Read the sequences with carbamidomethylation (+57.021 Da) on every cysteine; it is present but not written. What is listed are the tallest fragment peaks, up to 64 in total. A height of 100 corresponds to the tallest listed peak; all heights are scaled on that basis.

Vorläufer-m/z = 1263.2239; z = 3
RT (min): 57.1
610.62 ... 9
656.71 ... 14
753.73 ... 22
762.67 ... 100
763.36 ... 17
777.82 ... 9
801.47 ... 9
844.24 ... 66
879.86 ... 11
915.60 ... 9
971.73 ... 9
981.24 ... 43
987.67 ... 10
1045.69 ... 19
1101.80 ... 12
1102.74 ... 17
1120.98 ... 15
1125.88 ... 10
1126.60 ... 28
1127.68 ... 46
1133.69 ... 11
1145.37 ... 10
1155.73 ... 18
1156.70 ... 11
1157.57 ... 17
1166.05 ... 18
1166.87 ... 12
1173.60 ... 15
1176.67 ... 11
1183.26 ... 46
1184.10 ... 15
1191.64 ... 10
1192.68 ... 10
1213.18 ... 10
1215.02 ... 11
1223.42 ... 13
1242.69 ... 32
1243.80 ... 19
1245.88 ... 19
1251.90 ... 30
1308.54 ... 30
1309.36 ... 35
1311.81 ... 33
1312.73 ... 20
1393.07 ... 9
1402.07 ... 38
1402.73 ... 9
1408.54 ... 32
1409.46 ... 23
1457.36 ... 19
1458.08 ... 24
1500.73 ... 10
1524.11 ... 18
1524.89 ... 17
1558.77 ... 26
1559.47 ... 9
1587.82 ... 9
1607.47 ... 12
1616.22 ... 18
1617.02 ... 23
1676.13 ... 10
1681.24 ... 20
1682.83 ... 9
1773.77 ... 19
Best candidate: EIWEDGEQWIGDQLETTAYPN(deam)GKPDLSEGEQHD (tentative); else EIWEDGEQWIGDQLETTAYPNGKPDLSEGEQ(deam)HD (speculative)
Observed mass: 3786.650 Da
Ions assigned for the leading candidate: y14 2+ 762.67 | y7 801.47 | y15 2+ 844.24 | y16 2+ 879.86 | y20 2+ 1101.80 | y10 1126.60 | b9 1173.60 | y22 2+ 1223.42 | y23-H2O 2+ 1242.69 | y23 2+ 1251.90 | y24 2+ 1308.54 | y12 1311.81 | y12 isotope 1312.73 | b14-NH3 1682.83

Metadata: The sample was taken from Bacillus subtilis subsp. subtilis str. 168. Sample details: strain: 168 trp+; material: cells (intracellular proteins); extract: Lys-C digest; method: LTQ Orbitrap Elite, CID. The spectra were recorded with CID fragmentation. Expect fragment mass errors of up to 0.5 m/z.